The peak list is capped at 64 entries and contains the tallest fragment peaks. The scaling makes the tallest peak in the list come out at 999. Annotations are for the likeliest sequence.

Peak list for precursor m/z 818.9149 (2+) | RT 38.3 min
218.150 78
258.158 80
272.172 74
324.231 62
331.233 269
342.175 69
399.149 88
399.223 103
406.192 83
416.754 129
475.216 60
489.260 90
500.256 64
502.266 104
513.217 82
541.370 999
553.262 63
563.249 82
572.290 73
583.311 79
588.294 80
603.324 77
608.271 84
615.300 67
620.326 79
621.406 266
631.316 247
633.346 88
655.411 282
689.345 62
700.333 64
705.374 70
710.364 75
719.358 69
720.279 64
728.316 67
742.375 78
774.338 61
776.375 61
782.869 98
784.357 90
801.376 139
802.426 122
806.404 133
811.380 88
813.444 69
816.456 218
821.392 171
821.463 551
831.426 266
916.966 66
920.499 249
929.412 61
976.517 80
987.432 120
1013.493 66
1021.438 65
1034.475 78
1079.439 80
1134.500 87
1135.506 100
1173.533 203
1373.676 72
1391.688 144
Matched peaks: y2 +AK = 218.15, y3 +I = 331.23, y5 +PI = 541.37, y6 +N = 655.41, y7 +C[Trioxidation] = 806.40, y12++ = 689.35, b4 = 502.27, b5 +E = 631.32, b7 +SI = 831.43, b6-H2O = 700.33, b9-NH3 = 1079.44
Interpretation: MKELESIC[Trioxidation]NPIIAK
Est. probability: 90%
Chemical formula: C69H121N17O24S2
Mass error: -3.6 ppm
Intensity explained: 32%
Cleavages seen: 8 of 13
Precursor neutral mass: 1635.815 Da

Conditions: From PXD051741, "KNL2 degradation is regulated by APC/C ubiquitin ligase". The sample was sourced from Arabidopsis thaliana. The sample: extract: IgG bead affinity purification, in-gel tryptic digest. The proteins had been digested by trypsin. MS used: maXis.